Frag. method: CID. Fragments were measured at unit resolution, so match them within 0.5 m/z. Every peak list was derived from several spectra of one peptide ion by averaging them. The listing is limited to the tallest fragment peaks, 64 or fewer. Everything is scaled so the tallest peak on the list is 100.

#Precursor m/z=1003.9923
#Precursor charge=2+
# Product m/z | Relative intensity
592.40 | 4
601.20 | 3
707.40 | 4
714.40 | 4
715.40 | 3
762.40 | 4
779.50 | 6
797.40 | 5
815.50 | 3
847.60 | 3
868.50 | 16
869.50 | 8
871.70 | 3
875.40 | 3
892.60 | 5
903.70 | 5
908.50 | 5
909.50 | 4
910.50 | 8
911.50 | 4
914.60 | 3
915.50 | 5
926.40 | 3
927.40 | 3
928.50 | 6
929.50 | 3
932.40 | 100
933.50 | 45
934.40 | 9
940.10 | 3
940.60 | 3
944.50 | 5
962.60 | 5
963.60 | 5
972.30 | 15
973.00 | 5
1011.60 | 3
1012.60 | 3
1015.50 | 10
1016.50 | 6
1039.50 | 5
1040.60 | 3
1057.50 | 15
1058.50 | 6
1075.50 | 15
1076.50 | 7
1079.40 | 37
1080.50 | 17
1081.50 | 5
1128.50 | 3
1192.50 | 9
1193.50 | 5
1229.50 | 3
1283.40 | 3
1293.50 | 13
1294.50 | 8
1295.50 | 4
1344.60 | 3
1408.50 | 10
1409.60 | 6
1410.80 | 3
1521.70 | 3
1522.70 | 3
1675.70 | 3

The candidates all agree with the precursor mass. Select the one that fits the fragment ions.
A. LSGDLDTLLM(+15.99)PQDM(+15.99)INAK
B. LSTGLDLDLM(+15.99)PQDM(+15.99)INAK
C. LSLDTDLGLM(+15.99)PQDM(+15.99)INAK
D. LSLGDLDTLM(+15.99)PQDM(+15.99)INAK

Option D.

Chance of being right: 99%
What each peak is: 592.40 is y(5), 707.40 is y(6), 932.40 is y(8), 1079.40 is y(9), 1192.50 is y(10), 1293.50 is y(11), 1408.50 is y(12), 1521.70 is y(13), 714.40 is b(7), 815.50 is b(8), 928.50 is b(9), 1075.50 is b(10), 797.40 is b(8)-H2O, 910.50 is b(9)-H2O, 1057.50 is b(10)-H2O, 911.50 is b(9)-H2O iso1, 929.50 is b(9) iso1, 933.50 is y(8) iso1, 1058.50 is b(10)-H2O iso1, 1076.50 is b(10) iso1, 1080.50 is y(9) iso1, 1193.50 is y(10) iso1, 1294.50 is y(11) iso1, 1409.60 is y(12) iso1, 1522.70 is y(13) iso1